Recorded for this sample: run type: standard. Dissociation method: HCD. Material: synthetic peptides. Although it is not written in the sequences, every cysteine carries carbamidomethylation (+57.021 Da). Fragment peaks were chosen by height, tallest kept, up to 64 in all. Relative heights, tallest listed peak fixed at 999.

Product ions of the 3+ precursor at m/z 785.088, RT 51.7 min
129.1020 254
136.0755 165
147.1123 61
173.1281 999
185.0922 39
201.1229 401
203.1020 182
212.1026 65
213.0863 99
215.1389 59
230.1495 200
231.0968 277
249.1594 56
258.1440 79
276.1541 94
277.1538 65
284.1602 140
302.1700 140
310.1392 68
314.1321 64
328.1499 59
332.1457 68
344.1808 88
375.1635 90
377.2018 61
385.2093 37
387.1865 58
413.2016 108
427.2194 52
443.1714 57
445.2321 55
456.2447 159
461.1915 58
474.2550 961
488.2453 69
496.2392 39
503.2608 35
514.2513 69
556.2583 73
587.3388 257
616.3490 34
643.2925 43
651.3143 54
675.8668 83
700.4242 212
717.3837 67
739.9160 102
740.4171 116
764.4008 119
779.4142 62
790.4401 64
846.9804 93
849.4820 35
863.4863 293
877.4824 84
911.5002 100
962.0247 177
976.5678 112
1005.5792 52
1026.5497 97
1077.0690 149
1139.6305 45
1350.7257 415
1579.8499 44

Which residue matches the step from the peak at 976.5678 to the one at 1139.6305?
A residue mass of 163.0633, that of tyrosine (Y), matches the observed gap of 163.0627.

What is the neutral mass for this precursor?
It comes to 2352.242 Da, via (m/z − 1.00728) × 3.

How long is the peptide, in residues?
20 residues.

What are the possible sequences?
SLTETELTKPNYLYLLPTEK 99%

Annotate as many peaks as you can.
y1-H2O (129.10); imm. Y (136.08); y1 (147.11); a2 (173.13); b2 (201.12); int(TE-CO) (203.10); int(PN) (212.10); int(TE-H2O) (213.09); int(LT) (215.14); int(TK) (230.15); int(TE) (231.10); int(YL-CO) (249.16); y2-H2O (258.14); y2 (276.15); int(YL) (277.15); b3-H2O (284.16); b3 (302.17); int(PTE-H2O) (310.14); int(TET-H2O) (314.13); int(PTE) (328.15); int(TET) (332.15); int(LTE) (344.18); int(PNY) (375.16); y3 (377.20); b4-H2O (413.20); y4-H2O (456.24); y4 (474.26); int(PNYL) (488.25); int(KPNY) (503.26); b5-H2O (514.25); y5 (587.34); b6-H2O (643.29); int(PNYLY) (651.31); y11^2+ (675.87); y6 (700.42); y12^2+ (739.92); y12^2+ isotope (740.42); int(PNYLYL) (764.40); parent-NH3^3+ (779.41); y13^2+ (790.44); y14^2+ (846.98); y7 (863.49); y15^2+ (911.50); y16^2+ (962.02); y8 (976.57); y17^2+ (1026.55); y18^2+ (1077.07); y9 (1139.63); y11 (1350.73)

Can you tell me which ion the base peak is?
m/z 173.1281 is identified as a2, representing the first 2 residues (SL), charge 1+, minus CO.